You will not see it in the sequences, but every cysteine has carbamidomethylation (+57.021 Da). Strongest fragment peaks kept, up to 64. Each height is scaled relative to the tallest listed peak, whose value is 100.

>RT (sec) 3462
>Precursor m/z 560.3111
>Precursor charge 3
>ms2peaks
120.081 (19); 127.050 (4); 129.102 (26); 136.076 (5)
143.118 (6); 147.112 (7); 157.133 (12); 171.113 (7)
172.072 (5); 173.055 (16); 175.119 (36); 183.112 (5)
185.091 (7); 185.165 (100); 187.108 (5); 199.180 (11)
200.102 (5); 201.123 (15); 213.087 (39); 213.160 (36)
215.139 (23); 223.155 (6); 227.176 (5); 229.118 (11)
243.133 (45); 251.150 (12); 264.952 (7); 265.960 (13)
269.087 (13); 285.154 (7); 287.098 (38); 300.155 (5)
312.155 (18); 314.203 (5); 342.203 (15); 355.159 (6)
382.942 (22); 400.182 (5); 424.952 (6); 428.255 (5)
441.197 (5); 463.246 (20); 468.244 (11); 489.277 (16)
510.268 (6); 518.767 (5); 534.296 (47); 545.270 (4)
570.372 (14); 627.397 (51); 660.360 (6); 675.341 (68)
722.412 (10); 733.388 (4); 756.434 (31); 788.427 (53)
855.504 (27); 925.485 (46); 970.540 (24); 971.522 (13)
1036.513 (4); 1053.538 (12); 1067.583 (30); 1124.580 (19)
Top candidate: DGNLIVPDVEGPVKAR (confident, 99%)
Elemental formula: C73H123N21O24; Calculated monoisotopic mass: 1677.9050 Da; Share of listed intensity explained: 30%; Bond coverage: 9 of 15; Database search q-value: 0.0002; From protein: RNA-metabolising metallo-beta-lactamase (HYPDE_28918, N0B5I8); Location: 455-470; Order not shown by the fragments: D1-G2, I5-V6, P7-D8, P12-A15
Interpreted peaks: y6 at 627.397 | y10^2 at 534.296 | b3 at 287.098 | y1 at 175.119 | y7 at 756.434 | y10 at 1067.583 | y8 at 855.504 | VPD internal at 312.155 | b2 at 173.055 | y5 at 570.372 | b3-18 at 269.087 | GNL internal at 285.154 | y8^2 at 428.255 | b4 at 400.182 | y6^2 at 314.203 | PDVE internal at 441.197

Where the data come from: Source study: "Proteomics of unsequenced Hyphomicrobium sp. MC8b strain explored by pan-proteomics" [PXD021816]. The sample analysed here came from Hyphomicrobium sp. MC8b. Experimental condition: strain: MC8b; material: cells; medium: mineral minimal medium; time: exponential phase; genome: PRJEB40967. Enzyme used for proteolysis: trypsin. Instrument: Q Exactive HF.